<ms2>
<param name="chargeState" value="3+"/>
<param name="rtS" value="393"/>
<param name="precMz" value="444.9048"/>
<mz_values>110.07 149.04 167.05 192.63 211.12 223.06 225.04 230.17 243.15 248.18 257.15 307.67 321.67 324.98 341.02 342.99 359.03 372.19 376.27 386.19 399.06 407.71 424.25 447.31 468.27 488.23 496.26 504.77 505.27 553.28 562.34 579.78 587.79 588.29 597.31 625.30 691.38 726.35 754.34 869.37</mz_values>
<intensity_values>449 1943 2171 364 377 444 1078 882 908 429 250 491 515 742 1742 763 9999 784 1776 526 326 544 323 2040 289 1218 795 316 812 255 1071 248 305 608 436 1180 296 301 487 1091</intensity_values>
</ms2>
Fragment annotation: 447.31 y2; 376.27 y1; 625.30 b5-17; 869.37 b7-17; 562.34 y3; 230.17 whole tag; 496.26 b4-17; 386.19 b6^2; 321.67 b5^2; 754.34 b6-17; 211.12 b2-17; 192.63 b3^2; 691.38 y4; 553.28 y7^2; 257.15 b4^2
Hits: {"ARREEEDAK[TMT6plex]": "high, 99%"}
Elemental formula: C51[13C]4H94N17[15N]O20; Calculated monoisotopic mass: 1331.6996 Da; Precursor error: -5.3 ppm; Matched intensity: 30%; Bonds covered: 7 of 8; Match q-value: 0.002; Order taken from the database: A1-R2

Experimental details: Protease: trypsin. How were the ions fragmented? By HCD.